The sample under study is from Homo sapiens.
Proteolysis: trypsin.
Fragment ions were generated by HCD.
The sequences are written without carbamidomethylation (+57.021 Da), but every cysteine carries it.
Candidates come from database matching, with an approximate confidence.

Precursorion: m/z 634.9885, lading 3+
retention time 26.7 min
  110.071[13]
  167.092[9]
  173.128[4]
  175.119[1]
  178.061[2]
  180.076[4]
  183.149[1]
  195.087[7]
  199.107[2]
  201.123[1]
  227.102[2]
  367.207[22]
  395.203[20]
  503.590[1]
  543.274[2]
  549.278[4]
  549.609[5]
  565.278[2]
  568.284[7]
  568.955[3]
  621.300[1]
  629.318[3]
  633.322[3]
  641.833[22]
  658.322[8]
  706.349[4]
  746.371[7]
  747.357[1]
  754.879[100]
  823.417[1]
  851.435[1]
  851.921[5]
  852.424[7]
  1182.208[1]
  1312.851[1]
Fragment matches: 754.879: y14^2, 641.833: y12^2, 367.207: a4, 395.203: b4, 110.071: H immonium, 167.092: int GH-CO, 658.322: y6, 568.284: y16^3, 746.371: y14-NH3^2, 195.087: int GH, 852.424: y16^2 isotope, 851.921: y16^2, 549.609: y15^3 isotope, 549.278: y15^3, 173.128: a2, 706.349: y13^2, 633.322: y12-NH3^2, 629.318: parent-NH3^3, 199.107: int PE-CO, 227.102: int PE, 201.123: b2, 823.417: y15^2, 175.119: y1, 621.300: b6
Interpretation: SLGHPEPLSNGRPQGNSR (confidence 0.90)
Precursor error: -1.0 ppm; Matched intensity: 93%; Protein match: Presenilin-1 (PSEN1, P49768); Protein positions: 43-60; Neutral mass: 1901.944 Da; Order taken from the database: S1-L2, P7-R12, P13-S17